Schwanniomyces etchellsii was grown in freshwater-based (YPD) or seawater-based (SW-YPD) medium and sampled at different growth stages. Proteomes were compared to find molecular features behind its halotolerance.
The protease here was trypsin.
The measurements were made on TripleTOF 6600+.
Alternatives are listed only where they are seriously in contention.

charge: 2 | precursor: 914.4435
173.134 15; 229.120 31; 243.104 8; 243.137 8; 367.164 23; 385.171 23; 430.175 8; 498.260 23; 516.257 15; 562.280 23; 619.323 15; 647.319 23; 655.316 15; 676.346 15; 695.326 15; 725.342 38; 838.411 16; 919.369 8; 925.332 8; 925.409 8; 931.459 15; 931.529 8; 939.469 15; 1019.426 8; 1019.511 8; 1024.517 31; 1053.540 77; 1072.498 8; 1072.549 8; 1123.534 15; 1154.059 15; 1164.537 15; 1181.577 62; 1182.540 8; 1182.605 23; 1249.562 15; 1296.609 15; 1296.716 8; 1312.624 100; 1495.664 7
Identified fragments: y5+ (562.28), y6+ (725.34), y8+ (939.47), y9+ (1053.54), y10+ (1181.58), y11+ (1312.62), b2+ (229.12), b5+ (516.26), b6+ (647.32), y10-NH3+ (1164.54), b4-H2O+ (385.17), b5-H2O+ (498.26), b11-NH3+ (1249.56)
Call: DLSSLMQNTLYSNDVK (90%)
Mods: none
Error: +0.2 ppm